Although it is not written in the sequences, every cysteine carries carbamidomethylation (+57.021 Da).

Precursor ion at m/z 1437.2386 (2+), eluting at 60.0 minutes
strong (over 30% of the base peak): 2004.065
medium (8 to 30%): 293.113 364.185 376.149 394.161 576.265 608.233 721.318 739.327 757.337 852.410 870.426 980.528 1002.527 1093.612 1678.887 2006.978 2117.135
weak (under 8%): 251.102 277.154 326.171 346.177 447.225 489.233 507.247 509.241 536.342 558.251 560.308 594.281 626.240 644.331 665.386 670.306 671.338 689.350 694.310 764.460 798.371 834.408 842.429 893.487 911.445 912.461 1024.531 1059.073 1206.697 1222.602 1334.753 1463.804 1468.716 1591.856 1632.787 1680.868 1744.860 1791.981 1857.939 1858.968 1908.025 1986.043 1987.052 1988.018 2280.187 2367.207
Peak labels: 251.102 internal SY, 277.154 internal YL, 293.113 b2, 326.171 internal LPD, 346.177 internal LSY-H2O, 364.185 internal LSY, 376.149 b3-H2O, 394.161 b3, 489.233 b4-H2O, 507.247 b4, 536.342 y4, 576.265 b5-H2O, 594.281 b5, 665.386 y5, 670.306 internal PDLSQE, 739.327 b6-H2O, 757.337 b6, 764.460 y6, 842.429 a7, 852.410 b7-H2O, 870.426 b7, 893.487 y7, 980.528 y8, 1002.527 y17++, 1059.073 y18++, 1093.612 y9, 1206.697 y10, 1334.753 y11, 1463.804 y12, 1591.856 y13, 1678.887 y14, 1791.981 y15, 1986.043 y17-H2O, 1987.052 y17-NH3, 2004.065 y17, 2117.135 y18, 2280.187 y19, 2367.207 y20
Candidates, best first:
1) YETLSYLPDLSQEQLLSEVEYLLK (0.99)
Formula: C132H205N27O44
Precursor error: -0.3 ppm
Matched intensity: 73%
Bond coverage: 18 of 23
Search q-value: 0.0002
Neutral mass: 2872.463 Da
Order not shown by the fragments: Y1-E2, P8-D9, Y21-K24

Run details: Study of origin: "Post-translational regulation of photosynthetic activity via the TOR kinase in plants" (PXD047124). The sample is from Nicotiana benthamiana. Sample conditions: material: leaf. The digesting enzyme was trypsin. Setup: Q Exactive, HCD.